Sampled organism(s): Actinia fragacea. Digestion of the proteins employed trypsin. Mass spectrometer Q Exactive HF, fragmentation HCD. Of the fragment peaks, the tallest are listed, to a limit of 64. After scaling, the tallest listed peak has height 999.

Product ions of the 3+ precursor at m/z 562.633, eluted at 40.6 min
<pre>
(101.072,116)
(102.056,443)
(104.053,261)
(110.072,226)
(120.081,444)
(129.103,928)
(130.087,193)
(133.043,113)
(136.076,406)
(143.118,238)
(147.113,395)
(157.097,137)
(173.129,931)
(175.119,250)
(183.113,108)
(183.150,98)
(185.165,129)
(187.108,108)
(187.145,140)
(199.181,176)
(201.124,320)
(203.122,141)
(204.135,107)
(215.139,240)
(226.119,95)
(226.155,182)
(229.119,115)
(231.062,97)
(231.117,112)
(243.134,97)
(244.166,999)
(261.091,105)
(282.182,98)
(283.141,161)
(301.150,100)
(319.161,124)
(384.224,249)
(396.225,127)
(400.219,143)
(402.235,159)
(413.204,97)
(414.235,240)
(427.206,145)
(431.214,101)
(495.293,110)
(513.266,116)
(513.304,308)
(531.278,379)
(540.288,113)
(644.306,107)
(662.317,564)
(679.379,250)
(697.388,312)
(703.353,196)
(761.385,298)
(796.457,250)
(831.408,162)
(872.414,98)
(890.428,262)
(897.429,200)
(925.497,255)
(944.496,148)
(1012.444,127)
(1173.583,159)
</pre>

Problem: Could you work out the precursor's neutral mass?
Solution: Neutral mass: 1684.877 Da; formula: (m/z − 1.00728) × 3.

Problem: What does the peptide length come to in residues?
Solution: It has 16 residues.

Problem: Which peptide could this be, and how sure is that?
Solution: {"VGDKLPSVEVMEGTPK": "99%"}

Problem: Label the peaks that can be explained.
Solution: 102.056 imm(E) | 104.053 imm(M) | 129.103 a2 | 130.087 y1-NH3 | 147.113 y1 | 157.097 b2 | 187.108 internal SV | 201.124 internal VE-CO | 203.122 internal VM-CO | 226.155 y2-H2O | 229.119 internal VE | 231.117 internal VM | 244.166 y2 | 261.091 internal ME | 301.150 internal GDK | 384.224 y4-H2O | 400.219 b4 | 402.235 y4 | 413.204 internal PSVE | 414.235 internal GDKL | 495.293 b5-H2O | 513.266 y5-H2O | 513.304 b5 | 531.278 y5 | 644.306 y6-H2O | 662.317 y6 | 679.379 b7-H2O | 697.388 b7 | 761.385 y7 | 796.457 b8 | 872.414 y8-H2O | 890.428 y8 | 925.497 b9 | 1173.583 y11

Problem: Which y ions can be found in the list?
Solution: y1, y2, y4, y5, y6, y7, y8 and y11.